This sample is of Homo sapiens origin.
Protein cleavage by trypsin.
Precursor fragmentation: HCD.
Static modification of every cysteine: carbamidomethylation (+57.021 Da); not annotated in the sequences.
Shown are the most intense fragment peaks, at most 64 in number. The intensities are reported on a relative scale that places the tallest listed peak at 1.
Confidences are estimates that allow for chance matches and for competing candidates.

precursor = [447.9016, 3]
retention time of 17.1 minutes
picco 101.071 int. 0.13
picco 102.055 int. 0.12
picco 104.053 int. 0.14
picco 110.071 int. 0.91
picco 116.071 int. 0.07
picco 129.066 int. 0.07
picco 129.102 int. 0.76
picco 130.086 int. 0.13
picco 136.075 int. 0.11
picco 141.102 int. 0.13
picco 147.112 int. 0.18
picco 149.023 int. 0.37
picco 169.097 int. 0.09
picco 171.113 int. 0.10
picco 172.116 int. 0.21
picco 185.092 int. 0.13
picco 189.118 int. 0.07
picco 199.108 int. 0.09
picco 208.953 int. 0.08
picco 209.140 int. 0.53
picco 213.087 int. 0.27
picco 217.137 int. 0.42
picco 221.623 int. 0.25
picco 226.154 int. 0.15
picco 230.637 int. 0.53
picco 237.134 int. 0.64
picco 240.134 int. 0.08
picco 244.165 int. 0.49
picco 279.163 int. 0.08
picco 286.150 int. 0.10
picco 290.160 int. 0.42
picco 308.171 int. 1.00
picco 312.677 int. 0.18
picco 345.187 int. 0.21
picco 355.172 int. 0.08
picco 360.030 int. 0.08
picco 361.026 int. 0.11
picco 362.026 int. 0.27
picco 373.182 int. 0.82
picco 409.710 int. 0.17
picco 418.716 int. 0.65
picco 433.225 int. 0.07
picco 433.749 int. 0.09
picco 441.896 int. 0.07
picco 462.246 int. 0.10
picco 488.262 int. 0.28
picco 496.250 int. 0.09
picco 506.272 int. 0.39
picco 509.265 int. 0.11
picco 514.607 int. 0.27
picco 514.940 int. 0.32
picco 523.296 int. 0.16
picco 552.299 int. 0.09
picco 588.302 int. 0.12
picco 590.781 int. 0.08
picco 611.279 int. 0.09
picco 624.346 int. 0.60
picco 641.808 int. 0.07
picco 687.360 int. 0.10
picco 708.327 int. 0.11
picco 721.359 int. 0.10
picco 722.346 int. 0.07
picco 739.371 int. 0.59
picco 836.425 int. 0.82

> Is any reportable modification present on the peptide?
No modification to report.

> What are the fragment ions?
y1 at 147.112; y4 at 523.296; y5 at 624.346; y5^2+ at 312.677; y6 at 739.371; y7 at 836.425; y7^2+ at 418.716; b2 at 237.134; b3 at 308.171; b5 at 506.272; y1-18 at 129.102; y1-17 at 130.086; y6-18 at 721.359; y6-17 at 722.346; y7-18^2+ at 409.710; b3-18 at 290.160; b5-18 at 488.262; a2 at 209.140; precursor-18^3+ at 441.896; int(AP-28) at 141.102; int(AP) at 169.097; int(VA) at 171.113; int(PD-28) at 185.092; int(PT) at 199.108; int(PD) at 213.087; imm(H) at 110.071; imm(Y) at 136.075

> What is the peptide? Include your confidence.
HVAPTPDTYRGK
Confidence in the match: high

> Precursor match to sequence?
From the calculated m/z, 447.9018, an error of -0.5 ppm follows.

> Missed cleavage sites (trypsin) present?
missed=1; after R10.

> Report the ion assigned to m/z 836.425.
At m/z 836.425: y7, corresponding to the last 7 residues (PDTYRGK), charge 1+.

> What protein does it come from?
Ethanolamine-phosphate phospho-lyase (ETNPPL, Q8TBG4), residues 166 to 177.